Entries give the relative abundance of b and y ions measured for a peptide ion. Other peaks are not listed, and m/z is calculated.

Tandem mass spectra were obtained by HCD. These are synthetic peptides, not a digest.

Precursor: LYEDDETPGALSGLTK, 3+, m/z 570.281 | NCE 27
422.250 : 100 = y9²⁺
843.493 : 34 = y9
765.294 : 15 = b6
746.441 : 13 = y8
277.155 : 12 = b2
636.251 : 10 = b5
866.341 : 10 = b7
505.298 : 9 = y5
618.382 : 7 = y6
689.419 : 5 = y7
472.774 : 4 = y10²⁺
521.224 : 4 = b4
1091.453 : 4 = b10
406.197 : 3 = b3
418.266 : 3 = y4
1020.416 : 3 = b9
147.113 : 2 = y1
309.695 : 2 = y6²⁺
248.160 : 1 = y2
798.375 : 1 = y15²⁺

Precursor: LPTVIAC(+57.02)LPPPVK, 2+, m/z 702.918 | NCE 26
994.575 : 100 = y9
881.491 : 98 = y8
537.340 : 86 = y5
646.376 : 79 = y12²⁺
411.260 : 47 = b4
810.454 : 44 = y7
1194.692 : 39 = y11
1093.644 : 28 = y10
312.192 : 23 = b3
524.344 : 22 = b5
211.144 : 19 = b2
440.287 : 19 = y4
868.496 : 19 = b8
650.424 : 15 = y6
755.412 : 12 = b7
343.234 : 11 = y3
595.381 : 11 = b6
147.113 : 8 = y1
1291.744 : 5 = y12
497.791 : 4 = y9²⁺
597.849 : 2 = y11²⁺
1258.723 : 2 = b12

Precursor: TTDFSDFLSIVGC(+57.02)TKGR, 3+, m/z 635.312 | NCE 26
851.417 : 100 = y15²⁺
720.369 : 37 = y13²⁺
793.903 : 29 = y14²⁺
203.103 : 25 = b2
777.404 : 12 = y7
676.853 : 11 = y12²⁺
318.130 : 10 = b3
678.335 : 10 = y6
901.941 : 10 = y16²⁺
619.340 : 8 = y11²⁺
977.520 : 8 = y9
389.205 : 5 = y7²⁺
489.263 : 4 = y9²⁺
545.805 : 4 = y10²⁺
465.198 : 2 = b4
621.314 : 2 = y5
890.488 : 2 = y8
1090.604 : 2 = y10

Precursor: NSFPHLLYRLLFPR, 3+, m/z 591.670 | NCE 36
712.930 : 100 = y11²⁺
595.874 : 28 = y9²⁺
664.404 : 25 = y10²⁺
786.464 : 16 = y12²⁺
539.332 : 12 = y8²⁺
202.082 : 11 = b2
829.980 : 7 = y13²⁺
349.151 : 5 = b3
175.119 : 4 = y1
272.172 : 3 = y2
482.790 : 3 = y7²⁺
645.408 : 3 = y5
419.240 : 2 = y3
532.324 : 2 = y4

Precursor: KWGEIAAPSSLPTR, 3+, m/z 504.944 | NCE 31
379.214 : 100 = y7²⁺
757.420 : 99 = y7
373.219 : 68 = y3
660.367 : 66 = y6
685.367 : 55 = b6
756.404 : 51 = b7
573.336 : 45 = y5
614.330 : 34 = b5
175.119 : 24 = y1
501.246 : 14 = b4
486.303 : 12 = y4
187.113 : 6 = y3²⁺
828.457 : 6 = y8
343.187 : 5 = b6²⁺
414.732 : 4 = y8²⁺
1027.521 : 4 = b10
276.167 : 3 = y2
372.203 : 2 = b3
899.495 : 2 = y9
315.182 : 1 = b2
378.706 : 1 = b7²⁺

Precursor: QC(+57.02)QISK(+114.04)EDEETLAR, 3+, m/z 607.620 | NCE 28
833.400 : 100 = y7
646.310 : 88 = y10²⁺
589.330 : 77 = y5
962.443 : 73 = y8
460.288 : 67 = y4
718.373 : 61 = y6
602.794 : 34 = y9²⁺
175.119 : 33 = y1
246.156 : 31 = y2
359.240 : 31 = y3
289.096 : 30 = b2
702.852 : 21 = y11²⁺
530.239 : 18 = b4
617.271 : 15 = b5
417.155 : 14 = b3

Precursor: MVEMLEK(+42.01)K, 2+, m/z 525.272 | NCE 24
819.428 : 100 = y6
231.116 : 43 = b2
690.385 : 25 = y5
918.496 : 17 = y7
360.159 : 16 = b3
559.345 : 15 = y4
446.261 : 9 = y3
317.218 : 8 = y2
459.752 : 5 = y7²⁺
491.199 : 4 = b4
147.113 : 3 = y1
410.218 : 3 = y6²⁺
604.283 : 2 = b5